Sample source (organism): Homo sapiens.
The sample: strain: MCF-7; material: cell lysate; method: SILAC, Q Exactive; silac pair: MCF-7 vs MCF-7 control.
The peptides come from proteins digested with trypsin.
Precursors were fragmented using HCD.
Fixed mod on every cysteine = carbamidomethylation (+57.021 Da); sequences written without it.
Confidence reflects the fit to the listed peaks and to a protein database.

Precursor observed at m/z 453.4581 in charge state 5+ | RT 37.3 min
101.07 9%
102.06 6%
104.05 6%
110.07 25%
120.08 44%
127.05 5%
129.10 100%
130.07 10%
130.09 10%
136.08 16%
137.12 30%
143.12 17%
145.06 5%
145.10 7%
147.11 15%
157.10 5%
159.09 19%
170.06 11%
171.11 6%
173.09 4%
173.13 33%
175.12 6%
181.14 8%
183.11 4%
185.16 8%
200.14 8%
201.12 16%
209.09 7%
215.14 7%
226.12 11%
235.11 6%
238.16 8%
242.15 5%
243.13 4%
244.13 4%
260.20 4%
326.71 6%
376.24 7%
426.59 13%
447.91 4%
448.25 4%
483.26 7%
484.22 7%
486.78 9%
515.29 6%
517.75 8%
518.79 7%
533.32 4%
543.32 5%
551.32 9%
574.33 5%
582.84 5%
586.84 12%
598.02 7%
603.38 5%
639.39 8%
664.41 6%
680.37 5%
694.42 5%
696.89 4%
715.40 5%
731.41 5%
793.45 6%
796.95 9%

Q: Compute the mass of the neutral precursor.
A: M = (m/z − 1.00728) × 5 = 2262.254 Da.

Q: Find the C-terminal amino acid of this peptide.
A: Lysine, K.

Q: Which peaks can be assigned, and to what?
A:
* 147.11 = y1
* 793.45 = y7
* 518.79 = y9(2+)
* 582.84 = y10(2+)
* 639.39 = y11(2+)
* 426.59 = y11(3+)
* 696.89 = y12(2+)
* 796.95 = y14(2+)
* 574.33 = y15(3+)
* 598.02 = y16(3+)
* 448.25 = b13(3+)
* 129.10 = y1-18
* 130.09 = y1-17
* 200.14 = y2-18
* 201.12 = y2-17
* 145.06 = a2
* 244.13 = a3
* 242.15 = int. IGA
* 136.08 = immonium Y

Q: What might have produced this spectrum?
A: DGVTVAKSIDLKDKYKNIGAK
Reliability: near certain
Alternative assignments: nothing close

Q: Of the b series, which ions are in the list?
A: b13.

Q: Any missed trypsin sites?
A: Missed sites: 4, after K7, K12, K14 and K16.